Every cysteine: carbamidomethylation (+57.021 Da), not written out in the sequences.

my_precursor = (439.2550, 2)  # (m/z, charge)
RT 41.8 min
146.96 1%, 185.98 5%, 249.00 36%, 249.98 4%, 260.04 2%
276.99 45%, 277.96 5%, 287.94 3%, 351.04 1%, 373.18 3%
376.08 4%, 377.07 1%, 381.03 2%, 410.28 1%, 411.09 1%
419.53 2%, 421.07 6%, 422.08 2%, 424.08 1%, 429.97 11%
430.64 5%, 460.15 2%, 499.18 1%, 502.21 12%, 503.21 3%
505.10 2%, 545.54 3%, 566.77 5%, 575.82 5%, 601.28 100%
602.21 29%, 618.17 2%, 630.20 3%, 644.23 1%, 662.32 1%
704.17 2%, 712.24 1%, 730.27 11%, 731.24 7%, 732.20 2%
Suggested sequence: EFIDLLK
Match confidence: 30%
Alternative assignments: EFIDILK, probability 30%; anything else, probability 40%
Measured neutral mass: 876.495 Da
Marked peaks (first sequence):
a2	249.00
b2	276.99
y3	373.18
precursor-H2O^2+	429.97
y5	601.28
y5 isotope	602.21
y6-H2O	730.27

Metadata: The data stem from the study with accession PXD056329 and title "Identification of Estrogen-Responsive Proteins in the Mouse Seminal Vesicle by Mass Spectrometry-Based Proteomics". The sample analysed here came from Mus musculus. The study seeks protein biomarkers of estrogenicity in male mice by comparing seminal vesicles of orchidectomized mice treated with 17β-estradiol versus corn oil vehicle for five days. Individual seminal vesicles were analysed by label-free shotgun proteomics with two technical repeats per sample. Experimental condition: strain: CD-1; material: seminal vesicle; health: orchidectomized; treatment: vehicle (corn oil); time: 5 days daily injection, 24 h after last dose. The digesting enzyme was trypsin. MS instrument: LTQ Orbitrap Velos. Fragment masses are of low resolution, good to about 0.5 m/z.